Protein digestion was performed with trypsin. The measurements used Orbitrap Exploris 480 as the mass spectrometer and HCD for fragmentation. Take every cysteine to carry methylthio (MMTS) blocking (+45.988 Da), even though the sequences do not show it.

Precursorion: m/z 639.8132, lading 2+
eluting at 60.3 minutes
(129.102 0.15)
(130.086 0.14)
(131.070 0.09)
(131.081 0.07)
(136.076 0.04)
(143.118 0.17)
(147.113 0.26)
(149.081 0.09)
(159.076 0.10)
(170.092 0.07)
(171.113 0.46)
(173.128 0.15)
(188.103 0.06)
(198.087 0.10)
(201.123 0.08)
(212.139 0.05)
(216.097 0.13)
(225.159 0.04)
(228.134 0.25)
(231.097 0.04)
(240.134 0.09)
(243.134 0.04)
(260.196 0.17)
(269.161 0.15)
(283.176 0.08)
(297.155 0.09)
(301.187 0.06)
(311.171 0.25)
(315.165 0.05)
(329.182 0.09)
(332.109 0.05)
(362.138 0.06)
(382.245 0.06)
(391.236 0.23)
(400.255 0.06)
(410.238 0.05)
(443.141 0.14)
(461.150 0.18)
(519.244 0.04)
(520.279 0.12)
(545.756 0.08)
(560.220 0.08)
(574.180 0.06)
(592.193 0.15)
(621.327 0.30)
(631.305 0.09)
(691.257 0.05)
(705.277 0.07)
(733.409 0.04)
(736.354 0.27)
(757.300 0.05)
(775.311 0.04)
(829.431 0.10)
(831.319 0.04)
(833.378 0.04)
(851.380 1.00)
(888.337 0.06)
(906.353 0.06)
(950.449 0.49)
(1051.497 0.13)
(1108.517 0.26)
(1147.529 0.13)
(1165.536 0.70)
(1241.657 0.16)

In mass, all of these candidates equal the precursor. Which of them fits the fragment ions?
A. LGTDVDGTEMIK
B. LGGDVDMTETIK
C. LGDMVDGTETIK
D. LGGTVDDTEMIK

Pick D, LGGTVDDTEMIK. b and y ions with a match: 8 for A, 7 for B, 5 for C and 14 for D.

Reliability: 99%
Fragment ions:
129.10 → y1-H2O
130.09 → y1-NH3
131.08 → internal GT-CO
143.12 → a2
147.11 → y1
159.08 → internal GT
171.11 → b2
173.13 → internal TV-CO
198.09 → internal GGT-H2O
201.12 → internal TV
216.10 → internal GGT
228.13 → b3
231.10 → internal TE
260.20 → y2
301.19 → a4
311.17 → b4-H2O
315.17 → internal GGTV
329.18 → b4
332.11 → internal DDT
362.14 → internal TEM
391.24 → y3
410.24 → b5-H2O
461.15 → internal DDTE
520.28 → y4
545.76 → y10-H2O++
621.33 → y5
631.31 → precursor-NH3++
736.35 → y6
851.38 → y7
950.45 → y8
1051.50 → y9
1108.52 → y10
1147.53 → y11-H2O
1165.54 → y11